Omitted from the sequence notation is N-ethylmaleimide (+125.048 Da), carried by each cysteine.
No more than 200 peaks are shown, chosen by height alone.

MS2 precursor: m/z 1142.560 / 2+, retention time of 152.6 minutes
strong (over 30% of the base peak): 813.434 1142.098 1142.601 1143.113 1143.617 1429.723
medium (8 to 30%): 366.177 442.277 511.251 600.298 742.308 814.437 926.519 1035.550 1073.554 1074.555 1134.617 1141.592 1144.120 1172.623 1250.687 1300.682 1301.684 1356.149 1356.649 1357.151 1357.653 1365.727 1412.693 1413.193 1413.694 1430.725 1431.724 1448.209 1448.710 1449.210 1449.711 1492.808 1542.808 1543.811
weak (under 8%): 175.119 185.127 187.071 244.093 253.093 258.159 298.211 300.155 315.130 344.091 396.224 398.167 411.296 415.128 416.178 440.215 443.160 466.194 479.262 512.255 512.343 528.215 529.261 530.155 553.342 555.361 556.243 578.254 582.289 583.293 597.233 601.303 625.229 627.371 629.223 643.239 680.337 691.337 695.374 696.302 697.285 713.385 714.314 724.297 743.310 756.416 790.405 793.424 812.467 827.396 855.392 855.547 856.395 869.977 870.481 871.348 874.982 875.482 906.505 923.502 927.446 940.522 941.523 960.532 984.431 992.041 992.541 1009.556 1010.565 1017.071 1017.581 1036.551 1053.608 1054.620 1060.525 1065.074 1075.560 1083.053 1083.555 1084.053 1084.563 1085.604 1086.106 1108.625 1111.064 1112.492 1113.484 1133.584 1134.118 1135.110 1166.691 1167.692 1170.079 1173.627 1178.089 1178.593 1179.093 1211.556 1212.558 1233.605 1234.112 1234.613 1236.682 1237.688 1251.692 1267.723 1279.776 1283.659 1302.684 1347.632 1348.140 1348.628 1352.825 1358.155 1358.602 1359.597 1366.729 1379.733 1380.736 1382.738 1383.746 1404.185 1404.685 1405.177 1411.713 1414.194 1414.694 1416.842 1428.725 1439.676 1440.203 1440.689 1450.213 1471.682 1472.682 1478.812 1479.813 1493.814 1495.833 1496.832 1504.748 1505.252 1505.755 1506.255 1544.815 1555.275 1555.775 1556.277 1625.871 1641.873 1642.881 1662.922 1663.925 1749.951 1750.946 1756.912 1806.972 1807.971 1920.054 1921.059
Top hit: LGECDVIEQVM[Oxidation]IGEDTLLR[Label:13C(6)15N(4)] - 0.99
Mods: oxidation on M11 and a heavy SILAC label on R19
Matched intensity: 33%
Bond coverage: 16 of 18
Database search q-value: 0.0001
Source protein: T-complex protein 1 subunit beta (CCT2, Q9W392)
Residues: 343-361
Marked peaks:
185.127: y1
187.071: internal-GE
298.211: y2
300.155: b3
344.091: internal-CD
411.296: y3
415.128: internal-GEC
443.160: internal-CDV
512.343: y4
528.215: b4
530.155: internal-GECD
556.243: internal-CDVI
625.229: b5-H2O
627.371: y5
643.239: b5
714.314: a6
724.297: b6-H2O
742.308: b6
743.310: b6 M+1
756.416: y6
813.434: y7
814.437: y7 M+1
827.396: a7
855.392: b7
856.395: b7 M+1
926.519: y8
984.431: b8
1009.556: y9-CH4SO
1010.565: y9-CH4SO M+1
1073.554: y9
1074.555: y9 M+1
1075.560: y9 M+2
1108.625: y10-CH4SO
1112.492: b9
1172.623: y10
1173.627: y10 M+1
1211.556: b10
1212.558: b10 M+1
1236.682: y11-CH4SO
1237.688: y11-CH4SO M+1
1283.659: y11-NH3
1300.682: y11
1301.684: y11 M+1
1302.684: y11 M+2
1358.602: b11
1359.597: b11 M+1
1365.727: y12-CH4SO
1366.729: y12-CH4SO M+1
1411.713: y12-H2O
1412.693: y12-NH3
1413.694: y12-NH3 M+1
1414.694: y12-NH3 M+2
1429.723: y12
1430.725: y12 M+1
1431.724: y12 M+2
1471.682: b12
1472.682: b12 M+1
1478.812: y13-CH4SO
1479.813: y13-CH4SO M+1
1542.808: y13
1543.811: y13 M+1
1544.815: y13 M+2
1641.873: y14
1642.881: y14 M+1
1756.912: y15

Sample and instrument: The biological material was derived from Drosophila melanogaster. Experimental condition: strain: S2R+; material: cells; silac mix: Hakai knockdown (heavy) vs lacZ control knockdown (light), forward. Proteins were digested with trypsin. Note that the data were acquired on Q Exactive Plus with HCD fragmentation.